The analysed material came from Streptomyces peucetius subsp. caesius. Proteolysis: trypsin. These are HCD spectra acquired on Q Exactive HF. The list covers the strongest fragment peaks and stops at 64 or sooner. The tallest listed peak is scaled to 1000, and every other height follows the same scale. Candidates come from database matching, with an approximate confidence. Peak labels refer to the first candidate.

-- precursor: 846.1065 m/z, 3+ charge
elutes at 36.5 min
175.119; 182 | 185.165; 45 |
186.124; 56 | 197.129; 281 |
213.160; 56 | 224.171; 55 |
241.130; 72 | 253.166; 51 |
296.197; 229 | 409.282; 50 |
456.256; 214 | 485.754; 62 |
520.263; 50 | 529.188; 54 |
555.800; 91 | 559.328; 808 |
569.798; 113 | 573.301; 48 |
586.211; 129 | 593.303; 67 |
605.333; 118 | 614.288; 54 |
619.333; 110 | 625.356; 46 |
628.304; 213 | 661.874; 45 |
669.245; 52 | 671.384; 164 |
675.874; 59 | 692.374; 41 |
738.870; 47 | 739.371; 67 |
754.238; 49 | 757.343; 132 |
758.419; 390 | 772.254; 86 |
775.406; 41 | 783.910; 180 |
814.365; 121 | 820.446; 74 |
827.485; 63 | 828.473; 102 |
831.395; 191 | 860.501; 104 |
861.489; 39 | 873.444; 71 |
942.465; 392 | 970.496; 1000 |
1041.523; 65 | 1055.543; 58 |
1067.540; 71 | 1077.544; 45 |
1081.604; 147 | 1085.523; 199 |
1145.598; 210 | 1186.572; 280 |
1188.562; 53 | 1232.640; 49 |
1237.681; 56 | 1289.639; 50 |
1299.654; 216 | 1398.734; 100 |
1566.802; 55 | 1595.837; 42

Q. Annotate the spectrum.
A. {"y1": 175.119, "internal VL-28": 185.165, "internal GK": 186.124, "internal PV": 197.129, "internal VL": 213.160, "b2-17": 253.166, "internal PVV": 296.197, "internal PVVL": 409.282, "b4": 456.256, "y10^2+": 485.754, "b10^2+": 520.263, "b11^2+": 569.798, "b12^2+": 619.333, "internal PVVLTD": 625.356, "b6": 628.304, "y7": 671.384, "b13^2+": 675.874, "b7": 757.343, "y8": 758.419, "b15^2+": 783.910, "b8": 814.365, "y9": 873.444, "b9": 942.465, "y10": 970.496, "y11": 1085.523, "y12": 1186.572, "y13": 1299.654, "y14": 1398.734, "b15": 1566.802}

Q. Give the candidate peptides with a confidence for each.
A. LREGGDEGKPVVLTDPDSPAGSALR (99%)

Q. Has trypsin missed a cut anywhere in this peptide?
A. 1, located after R2.

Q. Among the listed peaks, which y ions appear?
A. y1, y7, y8, y9, y10, y11, y12, y13 and y14.

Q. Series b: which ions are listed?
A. b4, b6, b7, b8, b9, b10, b11, b12, b13 and b15.

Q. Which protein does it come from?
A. Iron-sulfur cluster carrier protein (OGH68_24060, A0ABY6IE63), residues 327 to 351.